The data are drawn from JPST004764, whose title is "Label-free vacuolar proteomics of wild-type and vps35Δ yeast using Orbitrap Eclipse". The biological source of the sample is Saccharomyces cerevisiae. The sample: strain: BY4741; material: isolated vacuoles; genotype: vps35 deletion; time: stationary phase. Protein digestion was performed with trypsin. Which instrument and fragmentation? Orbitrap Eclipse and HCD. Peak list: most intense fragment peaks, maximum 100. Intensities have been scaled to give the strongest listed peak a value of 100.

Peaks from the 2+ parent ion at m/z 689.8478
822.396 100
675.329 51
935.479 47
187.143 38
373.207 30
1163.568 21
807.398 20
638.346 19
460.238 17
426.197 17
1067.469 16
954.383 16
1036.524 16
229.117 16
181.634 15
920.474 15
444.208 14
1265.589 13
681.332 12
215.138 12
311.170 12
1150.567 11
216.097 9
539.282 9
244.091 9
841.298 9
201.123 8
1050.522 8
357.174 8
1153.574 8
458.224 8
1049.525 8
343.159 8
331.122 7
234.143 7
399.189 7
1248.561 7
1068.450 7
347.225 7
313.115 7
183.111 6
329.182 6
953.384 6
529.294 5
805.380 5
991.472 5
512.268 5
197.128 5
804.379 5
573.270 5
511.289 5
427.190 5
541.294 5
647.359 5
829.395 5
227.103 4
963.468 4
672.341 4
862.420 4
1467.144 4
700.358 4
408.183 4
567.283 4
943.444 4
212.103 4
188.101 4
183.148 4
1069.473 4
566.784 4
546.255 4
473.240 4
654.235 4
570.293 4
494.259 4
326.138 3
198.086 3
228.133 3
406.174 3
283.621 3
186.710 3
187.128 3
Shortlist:
- LDNTLFSQSPEK (0.99)
Mods: none; Monoisotopic mass: 1377.6776 Da; Precursor error: +2.5 ppm; Share of listed intensity explained: 59%; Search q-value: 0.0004; From protein: Methionine--tRNA ligase, cytoplasmic (MES1, P00958)
Fragment assignments:
* 187.143 = int TL-CO
* 188.101 = int NT-CO
* 197.128 = int TL-H2O
* 198.086 = int NT-H2O
* 201.123 = a(2)+
* 215.138 = int TL
* 216.097 = int NT
* 227.103 = int PE
* 229.117 = b(2)+
* 311.170 = int NTL-H2O
* 313.115 = int DNT-H2O
* 329.182 = int NTL
* 331.122 = int DNT
* 343.159 = b(3)+
* 373.207 = y(3)+
* 426.197 = b(4)-H2O+
* 444.208 = b(4)+
* 460.238 = y(4)+
* 539.282 = b(5)-H2O+
* 566.784 = y(10)-H2O++
* 567.283 = y(10)-H2O++ M+1
* 675.329 = y(6)+
* 681.332 = prec-NH3++
* 804.379 = y(7)-H2O+
* 805.380 = y(7)-H2O+ M+1
* 822.396 = y(7)+
* 935.479 = y(8)+
* 1036.524 = y(9)+
* 1150.567 = y(10)+
* 1248.561 = y(11)-NH3+
* 1265.589 = y(11)+